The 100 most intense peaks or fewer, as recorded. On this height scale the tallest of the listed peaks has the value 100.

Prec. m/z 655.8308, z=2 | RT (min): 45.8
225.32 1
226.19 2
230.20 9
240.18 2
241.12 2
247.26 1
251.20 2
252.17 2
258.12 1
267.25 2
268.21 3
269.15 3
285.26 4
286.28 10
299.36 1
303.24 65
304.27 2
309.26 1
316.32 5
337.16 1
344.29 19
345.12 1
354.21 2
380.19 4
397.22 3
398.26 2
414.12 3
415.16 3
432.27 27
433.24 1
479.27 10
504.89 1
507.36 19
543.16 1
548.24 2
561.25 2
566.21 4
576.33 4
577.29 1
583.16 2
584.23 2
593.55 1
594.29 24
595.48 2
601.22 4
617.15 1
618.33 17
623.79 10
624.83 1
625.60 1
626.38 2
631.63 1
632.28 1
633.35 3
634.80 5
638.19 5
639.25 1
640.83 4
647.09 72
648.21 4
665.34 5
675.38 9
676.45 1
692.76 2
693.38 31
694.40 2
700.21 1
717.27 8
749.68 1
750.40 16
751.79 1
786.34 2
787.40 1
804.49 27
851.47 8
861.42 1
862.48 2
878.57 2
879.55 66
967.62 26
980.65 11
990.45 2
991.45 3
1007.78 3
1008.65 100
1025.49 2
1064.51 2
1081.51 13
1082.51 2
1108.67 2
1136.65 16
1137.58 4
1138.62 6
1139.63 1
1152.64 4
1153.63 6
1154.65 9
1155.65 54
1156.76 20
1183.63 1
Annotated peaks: y2-H2O = 285.26, y2-NH3 = 286.28, y2 = 303.24, a1 = 316.32, b1 = 344.29, y3 = 432.27, y3 isotope = 433.24, a2 = 479.27, b2 = 507.36, y4 = 561.25, b3-H2O = 576.33, b3 = 594.29, b3 isotope = 595.48, y5 = 618.33, precursor-H2O++ = 647.09, b4-H2O = 675.38, b4 = 693.38, b4 isotope = 694.40, b5 = 750.40, y7-H2O = 786.34, y7 = 804.49, a6 = 851.47, b6 = 879.55, y8 = 967.62, b7-H2O = 990.45, b7-NH3 = 991.45, b7 = 1008.65, b8 = 1136.65, b8 isotope = 1137.58
Leading candidate: [TMT6plex]-NYSVGEEQR (0.99)
Mods: a TMT 6/10/11-plex tag on the N-terminus
Residues the ladder does not order: none

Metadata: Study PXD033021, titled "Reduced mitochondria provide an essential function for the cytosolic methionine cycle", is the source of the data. Biological source: Paratrimastix pyriformis. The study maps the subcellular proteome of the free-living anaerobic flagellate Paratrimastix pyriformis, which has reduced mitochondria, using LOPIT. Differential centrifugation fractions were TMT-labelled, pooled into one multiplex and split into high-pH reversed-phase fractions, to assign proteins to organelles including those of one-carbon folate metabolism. The sample: material: cells; tmt channels: differential centrifugation subcellular fractions (LOPIT). Enzyme used for proteolysis: trypsin. Instrument and fragmentation method: Orbitrap Fusion, CID. Fragment tolerance: 0.5 m/z.